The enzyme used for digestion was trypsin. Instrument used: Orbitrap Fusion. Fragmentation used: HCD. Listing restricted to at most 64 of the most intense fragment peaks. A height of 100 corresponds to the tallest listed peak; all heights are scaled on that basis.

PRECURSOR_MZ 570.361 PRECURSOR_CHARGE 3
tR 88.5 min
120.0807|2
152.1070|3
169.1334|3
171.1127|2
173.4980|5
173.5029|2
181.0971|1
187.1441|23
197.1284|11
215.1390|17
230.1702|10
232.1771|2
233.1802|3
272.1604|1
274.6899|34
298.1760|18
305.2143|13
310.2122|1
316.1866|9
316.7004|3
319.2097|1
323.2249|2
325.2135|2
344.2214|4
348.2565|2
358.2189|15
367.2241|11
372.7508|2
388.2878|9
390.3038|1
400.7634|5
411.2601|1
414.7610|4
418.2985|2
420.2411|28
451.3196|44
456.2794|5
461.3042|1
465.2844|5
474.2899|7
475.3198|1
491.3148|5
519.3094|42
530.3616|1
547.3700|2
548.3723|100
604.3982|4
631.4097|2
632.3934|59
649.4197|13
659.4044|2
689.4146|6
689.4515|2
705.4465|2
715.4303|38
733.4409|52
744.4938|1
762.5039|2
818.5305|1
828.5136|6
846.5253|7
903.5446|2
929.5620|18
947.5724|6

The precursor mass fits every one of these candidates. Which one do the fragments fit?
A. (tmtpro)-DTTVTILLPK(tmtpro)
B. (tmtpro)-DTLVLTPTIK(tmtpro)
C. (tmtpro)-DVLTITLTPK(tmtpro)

Answer C: (tmtpro)-DVLTITLTPK(tmtpro). Matches among the b and y ions: 4 for A, 6 for B and 12 for C.

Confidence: 0.99
Annotation:
548.3723	y2
632.3934	b3
733.4409	b4
451.3196	y1
519.3094	b2
715.4303	b4-H2O
274.6899	y2(2+)
420.2411	b1
187.1441	internal LT-CO
298.1760	internal TIT-H2O
929.5620	b6-H2O
215.1390	internal LT
305.2143	cleaved tag
649.4197	y3
197.1284	internal LT-H2O
316.1866	internal TIT
846.5253	b5
828.5136	b5-H2O
947.5724	b6
491.3148	a2
604.3982	a3
316.7004	y3-NH3(2+)
631.4097	y3-H2O
705.4465	a4
762.5039	y4
372.7508	y4-H2O(2+)
325.2135	y3(2+)
818.5305	a5
744.4938	y4-H2O
530.3616	y2-H2O